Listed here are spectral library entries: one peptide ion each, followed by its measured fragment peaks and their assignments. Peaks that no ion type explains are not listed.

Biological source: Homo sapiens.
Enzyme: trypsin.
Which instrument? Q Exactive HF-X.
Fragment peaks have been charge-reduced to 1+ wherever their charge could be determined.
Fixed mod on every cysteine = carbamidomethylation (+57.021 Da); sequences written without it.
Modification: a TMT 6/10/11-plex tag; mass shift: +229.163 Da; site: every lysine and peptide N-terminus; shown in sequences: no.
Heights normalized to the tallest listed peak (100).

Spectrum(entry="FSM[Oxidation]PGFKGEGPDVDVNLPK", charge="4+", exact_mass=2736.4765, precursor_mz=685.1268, MZ=np.array([2088.078, 1938.968, 1874.971, 1724.873, 1660.875, 1512.792, 1455.771, 1448.794, 1391.774, 1326.730, 1269.706, 1205.709, 765.381, 700.456, 611.306, 586.412, 547.308, 473.329, 464.271, 427.182, 377.238, 376.276, 349.244, 270.108, 237.168, 230.170, 120.081]), RelativeIntensity=np.array([9, 25, 37, 15, 24, 7, 15, 7, 13, 3, 12, 8, 4, 6, 12, 4, 4, 100, 5, 3, 6, 30, 4, 5, 13, 41, 7]), annotation=["b16-CH4SO", "b14", "b14-CH4SO", "b12", "b12-CH4SO", "b10", "b9", "b10-CH4SO", "b9-CH4SO", "b8", "b7", "b7-CH4SO", "b5", "y4", "b3", "y3", "b3-CH4SO", "y2", "b2", "PDVD internal", "b1", "y1", "a1", "GPD internal", "y2²⁺", "cleaved tag", "Imm-F"])
How sure: 99%